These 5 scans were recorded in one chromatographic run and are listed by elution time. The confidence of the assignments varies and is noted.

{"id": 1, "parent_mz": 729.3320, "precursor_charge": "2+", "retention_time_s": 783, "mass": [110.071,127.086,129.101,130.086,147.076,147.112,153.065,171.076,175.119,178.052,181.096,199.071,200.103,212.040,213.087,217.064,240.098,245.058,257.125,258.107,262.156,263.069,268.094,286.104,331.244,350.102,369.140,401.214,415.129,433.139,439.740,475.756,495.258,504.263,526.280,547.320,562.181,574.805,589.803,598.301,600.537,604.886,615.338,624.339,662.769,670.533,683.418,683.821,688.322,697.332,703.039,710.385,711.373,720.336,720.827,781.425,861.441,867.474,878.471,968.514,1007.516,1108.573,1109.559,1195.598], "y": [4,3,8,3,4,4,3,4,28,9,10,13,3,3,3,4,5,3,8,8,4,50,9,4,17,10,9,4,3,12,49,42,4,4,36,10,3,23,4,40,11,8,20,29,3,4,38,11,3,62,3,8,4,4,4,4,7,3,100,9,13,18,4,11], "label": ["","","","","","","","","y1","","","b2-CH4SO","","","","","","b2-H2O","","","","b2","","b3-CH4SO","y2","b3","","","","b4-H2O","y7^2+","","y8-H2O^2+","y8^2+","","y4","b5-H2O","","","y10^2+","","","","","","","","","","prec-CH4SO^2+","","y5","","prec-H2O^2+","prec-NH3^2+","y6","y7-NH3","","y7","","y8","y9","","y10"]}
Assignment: M[+15.9949]DSTEPAYSEK[+28.0313]R [0.90]
Residues the ladder does not order: M1-D2, S9-E10

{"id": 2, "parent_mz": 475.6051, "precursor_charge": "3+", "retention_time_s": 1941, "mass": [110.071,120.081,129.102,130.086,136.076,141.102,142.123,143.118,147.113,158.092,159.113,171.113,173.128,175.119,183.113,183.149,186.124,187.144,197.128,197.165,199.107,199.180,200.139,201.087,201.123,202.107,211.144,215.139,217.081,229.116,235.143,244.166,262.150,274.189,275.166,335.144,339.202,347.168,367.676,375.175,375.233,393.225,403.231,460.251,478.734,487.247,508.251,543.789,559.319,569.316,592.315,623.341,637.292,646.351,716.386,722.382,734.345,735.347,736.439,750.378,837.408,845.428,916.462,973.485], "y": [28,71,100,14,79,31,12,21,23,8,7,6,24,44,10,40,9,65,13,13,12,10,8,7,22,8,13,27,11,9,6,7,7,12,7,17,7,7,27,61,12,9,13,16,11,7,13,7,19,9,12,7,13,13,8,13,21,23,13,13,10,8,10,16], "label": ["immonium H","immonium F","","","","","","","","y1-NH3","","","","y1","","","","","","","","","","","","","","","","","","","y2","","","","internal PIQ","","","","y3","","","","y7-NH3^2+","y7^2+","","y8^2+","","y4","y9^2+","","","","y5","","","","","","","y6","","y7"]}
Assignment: KLPIQEFH[+57.0215]LSR [0.75]

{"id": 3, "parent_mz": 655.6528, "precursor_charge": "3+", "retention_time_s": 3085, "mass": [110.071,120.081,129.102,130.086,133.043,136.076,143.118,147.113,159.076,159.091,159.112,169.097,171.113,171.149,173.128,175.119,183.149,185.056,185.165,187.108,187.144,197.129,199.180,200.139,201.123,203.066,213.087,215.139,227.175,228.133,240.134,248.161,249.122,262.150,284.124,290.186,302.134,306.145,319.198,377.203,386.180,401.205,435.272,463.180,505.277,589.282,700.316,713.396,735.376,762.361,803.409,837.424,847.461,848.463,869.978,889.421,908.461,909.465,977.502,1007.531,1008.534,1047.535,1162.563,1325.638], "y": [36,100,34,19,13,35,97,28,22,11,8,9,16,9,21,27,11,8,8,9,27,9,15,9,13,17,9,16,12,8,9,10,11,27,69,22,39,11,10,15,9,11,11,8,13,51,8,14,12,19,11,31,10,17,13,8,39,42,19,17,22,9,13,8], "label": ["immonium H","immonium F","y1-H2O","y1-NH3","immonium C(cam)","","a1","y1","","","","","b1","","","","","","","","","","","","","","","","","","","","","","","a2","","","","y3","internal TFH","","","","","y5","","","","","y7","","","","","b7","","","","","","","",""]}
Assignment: [+57.0215]-LFTFHADIC[+57.0215]TLPDTEK [0.40]

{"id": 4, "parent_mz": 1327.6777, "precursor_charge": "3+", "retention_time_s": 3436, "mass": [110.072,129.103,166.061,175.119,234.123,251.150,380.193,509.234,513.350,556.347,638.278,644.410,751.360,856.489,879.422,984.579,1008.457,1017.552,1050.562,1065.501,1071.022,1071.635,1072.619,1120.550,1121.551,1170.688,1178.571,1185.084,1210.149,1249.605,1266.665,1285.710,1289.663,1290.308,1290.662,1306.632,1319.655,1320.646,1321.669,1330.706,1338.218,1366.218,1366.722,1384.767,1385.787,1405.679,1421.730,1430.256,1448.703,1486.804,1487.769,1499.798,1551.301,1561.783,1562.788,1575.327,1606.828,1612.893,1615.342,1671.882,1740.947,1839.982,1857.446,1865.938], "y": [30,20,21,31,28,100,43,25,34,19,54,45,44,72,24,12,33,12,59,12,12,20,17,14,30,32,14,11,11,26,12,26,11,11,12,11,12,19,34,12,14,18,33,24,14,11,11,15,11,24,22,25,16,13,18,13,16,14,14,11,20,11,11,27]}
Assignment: unassigned

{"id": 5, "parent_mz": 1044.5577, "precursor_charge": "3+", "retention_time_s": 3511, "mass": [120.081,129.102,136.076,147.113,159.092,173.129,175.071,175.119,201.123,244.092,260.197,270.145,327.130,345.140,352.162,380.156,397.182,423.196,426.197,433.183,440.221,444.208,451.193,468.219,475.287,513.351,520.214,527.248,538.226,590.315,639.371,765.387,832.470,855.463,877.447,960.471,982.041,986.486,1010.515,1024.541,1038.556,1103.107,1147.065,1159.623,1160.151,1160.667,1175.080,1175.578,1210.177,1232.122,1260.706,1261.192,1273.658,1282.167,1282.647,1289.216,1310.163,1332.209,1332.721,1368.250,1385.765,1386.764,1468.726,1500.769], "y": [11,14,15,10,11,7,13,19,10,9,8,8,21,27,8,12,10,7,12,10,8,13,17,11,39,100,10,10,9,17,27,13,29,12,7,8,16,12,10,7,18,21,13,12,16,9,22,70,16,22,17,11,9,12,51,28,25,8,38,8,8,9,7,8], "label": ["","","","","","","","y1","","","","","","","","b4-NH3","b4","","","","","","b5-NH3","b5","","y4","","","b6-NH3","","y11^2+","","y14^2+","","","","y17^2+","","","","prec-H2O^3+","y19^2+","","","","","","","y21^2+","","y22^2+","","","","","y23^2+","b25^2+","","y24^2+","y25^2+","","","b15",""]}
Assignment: KD[-18.0106]GNASGTTLLEALDC[+57.0215]ILPPTRPTDKPLR [0.35]

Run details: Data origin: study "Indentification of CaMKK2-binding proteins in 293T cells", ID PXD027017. The sample comes from Homo sapiens. Proteolysis was carried out with trypsin. Fragmentation: HCD; instrument: Q Exactive.